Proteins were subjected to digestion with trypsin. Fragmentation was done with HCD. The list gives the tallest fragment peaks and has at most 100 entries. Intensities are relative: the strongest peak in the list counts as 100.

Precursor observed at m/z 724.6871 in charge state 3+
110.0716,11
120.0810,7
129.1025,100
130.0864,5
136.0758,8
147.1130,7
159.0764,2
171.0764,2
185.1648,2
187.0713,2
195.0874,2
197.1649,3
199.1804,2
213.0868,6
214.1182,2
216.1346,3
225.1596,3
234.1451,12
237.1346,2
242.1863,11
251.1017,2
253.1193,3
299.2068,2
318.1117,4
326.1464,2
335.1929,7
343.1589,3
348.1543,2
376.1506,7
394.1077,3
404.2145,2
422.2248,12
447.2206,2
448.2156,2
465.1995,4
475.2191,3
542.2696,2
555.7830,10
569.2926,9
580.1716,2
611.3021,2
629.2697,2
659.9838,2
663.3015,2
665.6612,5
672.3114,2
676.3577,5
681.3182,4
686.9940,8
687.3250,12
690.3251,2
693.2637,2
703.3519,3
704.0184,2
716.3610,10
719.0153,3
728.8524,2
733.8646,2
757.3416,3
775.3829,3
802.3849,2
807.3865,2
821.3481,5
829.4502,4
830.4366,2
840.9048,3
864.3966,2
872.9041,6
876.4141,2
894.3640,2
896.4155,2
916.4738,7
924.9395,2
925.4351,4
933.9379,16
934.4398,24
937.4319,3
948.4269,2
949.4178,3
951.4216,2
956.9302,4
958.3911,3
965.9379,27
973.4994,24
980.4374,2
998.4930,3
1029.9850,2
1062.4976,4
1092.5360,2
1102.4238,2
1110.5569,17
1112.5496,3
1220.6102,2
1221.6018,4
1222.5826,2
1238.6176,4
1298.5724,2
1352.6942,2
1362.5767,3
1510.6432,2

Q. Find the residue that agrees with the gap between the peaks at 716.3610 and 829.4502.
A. The match is leucine or isoleucine (L/I): gap 113.0892, residue mass 113.0841.

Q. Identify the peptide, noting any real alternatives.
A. {"LKGEMM[+15.9949]DLQHGSLFFSTSK": 0.85, "LKGEM[+15.9949]MDLQHGSLFFSTSK": 0.10}

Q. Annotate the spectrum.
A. 147.1130 -> y1 +K; 234.1451 -> y2 +S; 335.1929 -> y3 +T; 422.2248 -> y4 +S; 569.2926 -> y5 +F; 716.3610 -> y6 +F; 829.4502 -> y7 +L; 916.4738 -> y8 +S; 973.4994 -> y9 +G; 1110.5569 -> y10 +H; 555.7830 -> y10++; 1238.6176 -> y11 +Q; 676.3577 -> y12++ +L; 733.8646 -> y13++ +D; 807.3865 -> y14++ +M[+15.9949]; 872.9041 -> y15++ +M; 937.4319 -> y16++ +E; 965.9379 -> y17++ +G; 1029.9850 -> y18++ +K; 686.9940 -> y18+++; 242.1863 -> b2 +LK; 299.2068 -> b3 +G; 821.3481 -> b7; 934.4398 -> b8 +L; 1062.4976 -> b9 +Q; 672.3114 -> b12++ +HGS; 728.8524 -> b13++ +L; 802.3849 -> b14++ +F; 129.1025 -> y1-H2O; 130.0864 -> y1-NH3; 216.1346 -> y2-H2O; 404.2145 -> y4-H2O; 1220.6102 -> y11-H2O; 1221.6018 -> y11-NH3; 611.3021 -> y11-NH3++; 775.3829 -> y14-CH4SO++; 840.9048 -> y15-CH4SO++; 864.3966 -> y15-NH3++; 933.9379 -> y17-CH4SO++; 956.9302 -> y17-H2O++; 225.1596 -> b2-NH3; 542.2696 -> b5-NH3; 998.4930 -> b9-CH4SO; 663.3015 -> b12-H2O++; 703.3519 -> p-CH4SO+++; 719.0153 -> p-NH3+++; 159.0764 -> int(GE-CO); 187.0713 -> int(GE); 195.0874 -> int(HG); 318.1117 -> int(GEM); 394.1077 -> int(MM[+15.9949]D); 110.0716 -> H immonium; 120.0810 -> F immonium; 687.3250 -> y18+++ isotope